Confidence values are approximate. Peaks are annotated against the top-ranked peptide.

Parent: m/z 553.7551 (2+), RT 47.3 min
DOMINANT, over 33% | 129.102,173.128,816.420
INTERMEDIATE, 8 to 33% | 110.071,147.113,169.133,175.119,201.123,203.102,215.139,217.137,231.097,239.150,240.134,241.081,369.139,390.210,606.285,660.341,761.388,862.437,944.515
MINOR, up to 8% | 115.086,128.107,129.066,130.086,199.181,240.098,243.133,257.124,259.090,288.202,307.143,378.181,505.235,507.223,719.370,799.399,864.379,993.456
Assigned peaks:
y1 +K: 147.113
y2 +C(+57.02): 307.143
y3 +A: 378.181
y4 +E: 507.223
y5 +V: 606.285
y7 +EE: 864.379
b2 +IE: 243.133
y1-H2O: 129.102
y1-NH3: 130.086
a2: 215.139
Call: IEEEVEAC(+57.02)K 0.90
Mass error: -0.4 ppm; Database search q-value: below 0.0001; Taxon: Mus musculus

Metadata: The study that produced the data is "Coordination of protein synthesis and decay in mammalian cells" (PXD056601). Organism of origin: Mus musculus. Proteins were subjected to digestion with trypsin. The measurements used Orbitrap Exploris 480 as the mass spectrometer and HCD for fragmentation.